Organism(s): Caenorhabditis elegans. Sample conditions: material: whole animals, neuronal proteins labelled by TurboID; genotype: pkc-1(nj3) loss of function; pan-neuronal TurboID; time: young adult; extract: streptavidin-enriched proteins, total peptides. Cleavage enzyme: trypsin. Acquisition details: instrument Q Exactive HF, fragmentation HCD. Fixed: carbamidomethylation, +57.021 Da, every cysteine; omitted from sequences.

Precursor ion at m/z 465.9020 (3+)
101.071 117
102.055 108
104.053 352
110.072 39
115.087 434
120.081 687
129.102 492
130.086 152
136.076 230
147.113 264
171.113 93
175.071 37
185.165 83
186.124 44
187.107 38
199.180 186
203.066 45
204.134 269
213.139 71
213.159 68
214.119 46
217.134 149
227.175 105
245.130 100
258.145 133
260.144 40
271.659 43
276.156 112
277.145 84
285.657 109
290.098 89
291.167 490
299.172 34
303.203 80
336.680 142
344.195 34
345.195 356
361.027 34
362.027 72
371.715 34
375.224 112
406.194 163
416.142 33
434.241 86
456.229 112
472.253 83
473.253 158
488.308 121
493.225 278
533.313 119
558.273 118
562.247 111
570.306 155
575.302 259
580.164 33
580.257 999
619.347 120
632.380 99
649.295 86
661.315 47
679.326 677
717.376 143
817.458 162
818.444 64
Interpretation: MKVNPFVSSDSGK
P(correct): 0.99
Mods: none
Molecular formula: C60H98N16O20S
Calculated mass: 1394.6864 Da
Share of listed intensity explained: 61%
Bonds covered: 10 of 12
Species: Caenorhabditis elegans
Ions assigned: 104.053 [immonium M], 120.081 [immonium F], 129.102 [y1-H2O], 130.086 [y1-NH3], 147.113 [y1], 175.071 [int(SS)], 186.124 [y2-H2O], 187.107 [y2-NH3], 203.066 [int(SD)], 204.134 [y2], 214.119 [int(VN)], 217.134 [int(PF-CO)], 245.130 [int(PF)], 260.144 [b2], 277.145 [b5-NH3^2], 285.657 [b5^2], 290.098 [int(SSD)], 291.167 [y3], 344.195 [int(PFV)], 406.194 [y4], 456.229 [b4-NH3], 473.253 [b4], 493.225 [y5], 562.247 [y6-H2O], 570.306 [b5], 580.257 [y6], 661.315 [y7-H2O], 679.326 [y7], 717.376 [b6]